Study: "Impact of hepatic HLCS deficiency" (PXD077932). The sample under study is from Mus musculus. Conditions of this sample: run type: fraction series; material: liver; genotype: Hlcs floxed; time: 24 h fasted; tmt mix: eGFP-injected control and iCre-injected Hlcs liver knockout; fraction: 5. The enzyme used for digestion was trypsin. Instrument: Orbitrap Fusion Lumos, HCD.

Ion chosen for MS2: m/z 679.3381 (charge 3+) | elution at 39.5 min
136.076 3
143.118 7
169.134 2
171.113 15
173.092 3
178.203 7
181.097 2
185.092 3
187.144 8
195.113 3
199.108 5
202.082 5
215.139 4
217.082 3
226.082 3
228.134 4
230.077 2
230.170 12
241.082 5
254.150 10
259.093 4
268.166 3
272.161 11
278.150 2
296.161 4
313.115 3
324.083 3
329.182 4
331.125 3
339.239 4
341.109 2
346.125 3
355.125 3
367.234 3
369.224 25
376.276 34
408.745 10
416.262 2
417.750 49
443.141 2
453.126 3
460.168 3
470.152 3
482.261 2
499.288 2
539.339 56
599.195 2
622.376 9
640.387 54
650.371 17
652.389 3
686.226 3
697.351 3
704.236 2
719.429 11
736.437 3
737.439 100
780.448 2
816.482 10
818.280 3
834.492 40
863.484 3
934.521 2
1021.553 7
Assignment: VATLNSEEENDPPTYK(+229.16)
ID confidence: 0.99
Modifications: a TMT 6/10/11-plex tag on K16
Calculated monoisotopic mass: 2034.9949 Da
Precursor error: -1.2 ppm
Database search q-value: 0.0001
Protein's organism: Mus musculus
Measured neutral mass: 2034.992 Da
Order not fixed by the main ion series: V1-A2, L4-N5, S6-D11
Labelled peaks: 737.439 y4, 539.339 y2, 640.387 y3, 417.750 y5²⁺, 834.492 y5, 376.276 y1, 369.224 y4²⁺, 171.113 b2, 230.170 whole tag, 272.161 b3, 719.429 y4-H2O, 254.150 b3-H2O, 408.745 y5-H2O²⁺, 816.482 y5-H2O, 622.376 y3-H2O, 187.144 internal TL-CO, 143.118 a2, 199.108 internal PT, 202.082 internal NS, 241.082 internal EE-H2O, 228.134 internal LN, 259.093 internal EE, 329.182 internal TLN, 296.161 internal PPT, 215.139 internal TL, 367.234 b4-H2O, 217.082 internal SE, 460.168 internal NSEE, 331.125 internal NSE, 346.125 internal SEE, 313.115 internal NSE-H2O, 195.113 internal PP, 173.092 internal AT, 697.351 b7-H2O, 136.076 Imm-Y, 482.261 b5-NH3, 499.288 b5, 230.077 internal ND, 278.150 internal PPT-H2O, 181.097 internal PT-H2O